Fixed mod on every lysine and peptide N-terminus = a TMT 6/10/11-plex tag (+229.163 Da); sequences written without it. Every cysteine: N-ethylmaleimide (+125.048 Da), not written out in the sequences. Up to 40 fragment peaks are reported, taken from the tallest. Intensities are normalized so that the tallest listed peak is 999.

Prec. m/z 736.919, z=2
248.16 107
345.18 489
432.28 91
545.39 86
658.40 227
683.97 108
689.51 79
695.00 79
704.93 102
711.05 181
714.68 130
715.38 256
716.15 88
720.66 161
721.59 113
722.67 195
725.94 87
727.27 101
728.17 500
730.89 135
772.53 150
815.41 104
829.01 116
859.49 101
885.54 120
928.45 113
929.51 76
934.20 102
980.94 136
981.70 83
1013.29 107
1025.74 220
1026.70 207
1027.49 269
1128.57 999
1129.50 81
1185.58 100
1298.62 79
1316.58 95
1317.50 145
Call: DSLINLQN(deam)GIR
P(correct): 0.90
Mods: deamidation on N8
Formula: C60[13C]4H110N17[15N]O21
Bonds covered: 8 of 10
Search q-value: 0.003
Protein match: Protein Aster-B (Gramd1b, Q80TI0)
Position in protein: 712-722
Protein's organism: Mus musculus
Measured neutral mass: 1471.823 Da
Order taken from the database: Q7-G9
Annotated peaks:
248.16 107 ?
345.18 489 y3 or b1
432.28 91 b2
545.39 86 b3
658.40 227 b4
683.97 108 ?
689.51 79 ?
695.00 79 ?
704.93 102 ?
711.05 181 ?
714.68 130 ?
715.38 256 ?
716.15 88 ?
720.66 161 ?
721.59 113 ?
722.67 195 ?
725.94 87 ?
727.27 101 ?
728.17 500 parent-18^2
730.89 135 ?
772.53 150 b5
815.41 104 y7
829.01 116 ?
859.49 101 ?
885.54 120 b6
928.45 113 y8
929.51 76 y8 13C
934.20 102 ?
980.94 136 ?
981.70 83 ?
1013.29 107 ?
1025.74 220 ?
1026.70 207 ?
1027.49 269 ?
1128.57 999 y10
1129.50 81 y10 13C
1185.58 100 b9
1298.62 79 b10
1316.58 95 ?
1317.50 145 ?

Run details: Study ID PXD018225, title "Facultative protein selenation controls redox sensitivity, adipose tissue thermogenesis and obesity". The analysed material came from Mus musculus. Digestion was done with trypsin. The spectra come from LTQ Orbitrap Velos, and fragmentation was by CID. Fragment tolerance: 0.5 m/z.